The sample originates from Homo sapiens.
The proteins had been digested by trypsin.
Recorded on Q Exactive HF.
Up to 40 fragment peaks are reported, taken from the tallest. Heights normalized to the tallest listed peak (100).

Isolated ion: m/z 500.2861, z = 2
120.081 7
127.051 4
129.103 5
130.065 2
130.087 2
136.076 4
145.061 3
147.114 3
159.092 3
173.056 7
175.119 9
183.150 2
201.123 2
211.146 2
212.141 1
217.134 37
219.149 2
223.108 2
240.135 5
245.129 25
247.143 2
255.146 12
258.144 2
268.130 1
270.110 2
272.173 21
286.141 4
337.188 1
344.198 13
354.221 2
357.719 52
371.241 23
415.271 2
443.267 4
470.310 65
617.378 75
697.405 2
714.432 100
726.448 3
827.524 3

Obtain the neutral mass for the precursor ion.
Neutral mass = 2 × (m/z − 1.00728) = 998.558 Da.

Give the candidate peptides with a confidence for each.
GDLPFVVPR (confident)

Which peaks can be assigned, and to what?
imm. F	120.08
a2	145.06
b2	173.06
y1	175.12
internal-LP-28	183.15
internal-LP	211.15
internal-PF-28	217.13
internal-FV-28	219.15
internal-PF	245.13
internal-FV	247.14
y2-17	255.15
a3	258.14
b3-18	268.13
y2	272.17
b3	286.14
internal-PFV	344.20
y6^2	357.72
y3	371.24
internal-PFVV	443.27
y4	470.31
y5	617.38
y6-17	697.41
y6	714.43
y7	827.52

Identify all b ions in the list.
b2 and b3.

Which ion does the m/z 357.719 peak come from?
The peak at m/z 357.719 comes from y6^2, that is, the last 6 residues (PFVVPR), charge 2+.